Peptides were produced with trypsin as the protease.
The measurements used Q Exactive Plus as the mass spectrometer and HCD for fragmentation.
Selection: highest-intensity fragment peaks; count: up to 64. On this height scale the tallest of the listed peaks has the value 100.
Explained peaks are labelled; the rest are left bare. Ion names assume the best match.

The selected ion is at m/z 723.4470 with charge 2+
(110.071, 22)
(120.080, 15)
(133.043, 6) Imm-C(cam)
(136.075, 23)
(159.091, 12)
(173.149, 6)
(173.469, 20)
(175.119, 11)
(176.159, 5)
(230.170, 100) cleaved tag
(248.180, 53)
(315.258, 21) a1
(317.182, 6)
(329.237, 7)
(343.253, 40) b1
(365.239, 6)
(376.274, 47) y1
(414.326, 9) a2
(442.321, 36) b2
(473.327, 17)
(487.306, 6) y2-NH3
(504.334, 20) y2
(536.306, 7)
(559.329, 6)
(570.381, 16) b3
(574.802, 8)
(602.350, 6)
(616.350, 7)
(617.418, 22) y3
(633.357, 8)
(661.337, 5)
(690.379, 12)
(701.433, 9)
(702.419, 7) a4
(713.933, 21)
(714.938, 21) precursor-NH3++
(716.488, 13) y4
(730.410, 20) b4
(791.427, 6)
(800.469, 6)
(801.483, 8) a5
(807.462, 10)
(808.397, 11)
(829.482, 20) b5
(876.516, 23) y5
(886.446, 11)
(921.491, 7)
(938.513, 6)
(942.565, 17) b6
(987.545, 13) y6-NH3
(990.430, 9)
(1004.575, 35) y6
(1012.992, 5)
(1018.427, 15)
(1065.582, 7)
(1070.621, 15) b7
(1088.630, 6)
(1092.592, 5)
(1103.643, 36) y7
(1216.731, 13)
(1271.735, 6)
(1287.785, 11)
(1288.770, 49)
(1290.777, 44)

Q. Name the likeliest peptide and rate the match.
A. (+229.16)-LVQC(+57.02)VLQK(+229.16), 99%

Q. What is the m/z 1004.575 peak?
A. m/z 1004.575 is identified as y6, representing the last 6 residues (QCVLQK), charge 1+.

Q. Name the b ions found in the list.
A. b1, b2, b3, b4, b5, b6 and b7.

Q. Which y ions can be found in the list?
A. y1, y2, y3, y4, y5, y6 and y7.

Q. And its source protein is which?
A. Small conjugating protein ligase-like protein (CTHT_0057760, G0SCM5, Chaetomium thermophilum), residues 667 to 674.